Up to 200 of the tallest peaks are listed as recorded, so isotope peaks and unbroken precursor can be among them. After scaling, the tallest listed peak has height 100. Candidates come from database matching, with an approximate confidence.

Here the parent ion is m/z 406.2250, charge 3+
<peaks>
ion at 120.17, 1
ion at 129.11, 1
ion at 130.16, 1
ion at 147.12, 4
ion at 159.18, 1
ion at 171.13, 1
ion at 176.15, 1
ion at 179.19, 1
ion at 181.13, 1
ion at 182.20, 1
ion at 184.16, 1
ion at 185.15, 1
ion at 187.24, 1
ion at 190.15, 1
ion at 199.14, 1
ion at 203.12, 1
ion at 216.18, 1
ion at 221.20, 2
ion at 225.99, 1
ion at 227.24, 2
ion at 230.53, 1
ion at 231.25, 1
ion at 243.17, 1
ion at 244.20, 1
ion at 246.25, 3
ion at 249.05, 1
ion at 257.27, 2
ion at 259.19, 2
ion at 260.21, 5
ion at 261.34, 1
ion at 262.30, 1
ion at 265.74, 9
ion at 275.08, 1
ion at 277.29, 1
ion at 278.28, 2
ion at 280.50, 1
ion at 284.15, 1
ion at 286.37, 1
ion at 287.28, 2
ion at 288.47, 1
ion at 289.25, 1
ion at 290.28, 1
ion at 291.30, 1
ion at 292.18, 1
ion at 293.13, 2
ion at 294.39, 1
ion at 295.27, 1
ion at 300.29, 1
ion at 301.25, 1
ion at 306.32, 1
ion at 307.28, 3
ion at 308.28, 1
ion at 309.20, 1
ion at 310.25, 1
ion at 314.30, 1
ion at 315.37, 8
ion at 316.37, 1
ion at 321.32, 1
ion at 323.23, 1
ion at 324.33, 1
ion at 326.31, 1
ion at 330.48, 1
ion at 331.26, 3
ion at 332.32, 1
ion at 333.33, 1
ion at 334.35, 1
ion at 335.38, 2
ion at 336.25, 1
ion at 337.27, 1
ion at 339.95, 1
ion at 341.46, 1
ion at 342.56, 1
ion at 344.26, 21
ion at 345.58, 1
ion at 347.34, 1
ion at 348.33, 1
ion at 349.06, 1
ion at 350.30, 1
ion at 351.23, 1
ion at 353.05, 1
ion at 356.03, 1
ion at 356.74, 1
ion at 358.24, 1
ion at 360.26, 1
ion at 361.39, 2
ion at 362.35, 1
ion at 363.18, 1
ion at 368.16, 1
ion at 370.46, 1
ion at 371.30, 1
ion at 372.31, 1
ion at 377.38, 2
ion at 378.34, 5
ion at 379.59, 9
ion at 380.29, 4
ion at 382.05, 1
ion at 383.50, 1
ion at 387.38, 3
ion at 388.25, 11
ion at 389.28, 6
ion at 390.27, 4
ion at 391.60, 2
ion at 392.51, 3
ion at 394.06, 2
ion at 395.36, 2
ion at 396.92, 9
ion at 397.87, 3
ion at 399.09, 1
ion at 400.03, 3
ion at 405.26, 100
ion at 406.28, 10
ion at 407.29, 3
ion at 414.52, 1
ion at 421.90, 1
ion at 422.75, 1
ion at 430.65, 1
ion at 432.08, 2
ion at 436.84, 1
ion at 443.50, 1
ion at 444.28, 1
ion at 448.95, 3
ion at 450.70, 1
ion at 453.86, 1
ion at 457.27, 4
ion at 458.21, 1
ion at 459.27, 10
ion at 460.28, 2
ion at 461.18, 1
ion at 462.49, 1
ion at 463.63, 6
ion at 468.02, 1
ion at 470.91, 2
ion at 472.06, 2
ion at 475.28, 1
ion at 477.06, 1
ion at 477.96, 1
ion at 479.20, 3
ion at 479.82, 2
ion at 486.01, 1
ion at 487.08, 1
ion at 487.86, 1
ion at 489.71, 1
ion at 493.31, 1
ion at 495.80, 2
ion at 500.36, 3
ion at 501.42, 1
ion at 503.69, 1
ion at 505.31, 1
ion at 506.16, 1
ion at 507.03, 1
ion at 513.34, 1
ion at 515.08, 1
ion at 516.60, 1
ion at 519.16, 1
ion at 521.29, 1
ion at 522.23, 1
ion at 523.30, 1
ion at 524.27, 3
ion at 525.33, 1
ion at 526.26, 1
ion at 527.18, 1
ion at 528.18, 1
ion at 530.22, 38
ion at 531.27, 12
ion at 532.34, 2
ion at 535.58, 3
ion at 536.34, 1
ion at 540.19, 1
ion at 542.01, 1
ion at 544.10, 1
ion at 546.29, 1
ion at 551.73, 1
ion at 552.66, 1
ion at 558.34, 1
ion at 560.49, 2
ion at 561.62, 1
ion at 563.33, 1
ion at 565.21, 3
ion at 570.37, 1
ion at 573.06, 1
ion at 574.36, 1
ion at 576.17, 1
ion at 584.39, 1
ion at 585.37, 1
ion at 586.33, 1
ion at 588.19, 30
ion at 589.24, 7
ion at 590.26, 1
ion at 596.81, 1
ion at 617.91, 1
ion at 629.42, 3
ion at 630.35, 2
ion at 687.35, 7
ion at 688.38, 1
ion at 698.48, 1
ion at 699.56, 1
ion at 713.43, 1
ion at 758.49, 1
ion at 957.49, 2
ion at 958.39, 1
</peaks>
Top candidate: LIDDMVAQALK
Chance of being right: 99%
PTMs: none
Share of listed intensity explained: 36%
Backbone bonds with an ion: 8 of 10
Measured neutral mass: 1215.653 Da
Order not shown by the fragments: none
Interpreted peaks: y1 147.12 | a2 199.14 | b2 227.24 | y2 260.21 | y5++ 265.74 | y6++ 315.37 | y3 331.26 | b6++ 344.26 | b7++ 379.59 | b4 457.27 | b4 M+1 458.21 | y4 459.27 | y4 M+1 460.28 | b9++ 479.20 | y5 530.22 | y5 M+1 531.27 | b5 588.19 | b5 M+1 589.24 | y6 629.42 | y6 M+1 630.35 | b6 687.35 | b6 M+1 688.38 | b9 957.49 | b9 M+1 958.39

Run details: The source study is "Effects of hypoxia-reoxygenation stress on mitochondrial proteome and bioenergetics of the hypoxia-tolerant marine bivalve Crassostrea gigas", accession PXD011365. The specimen is from Magallana gigas. Conditions of this sample: material: gill mitochondria; extract: phosphoprotein-enriched mitochondrial proteins. Digestion of the proteins employed trypsin. Expect fragment mass errors of up to 0.5 m/z.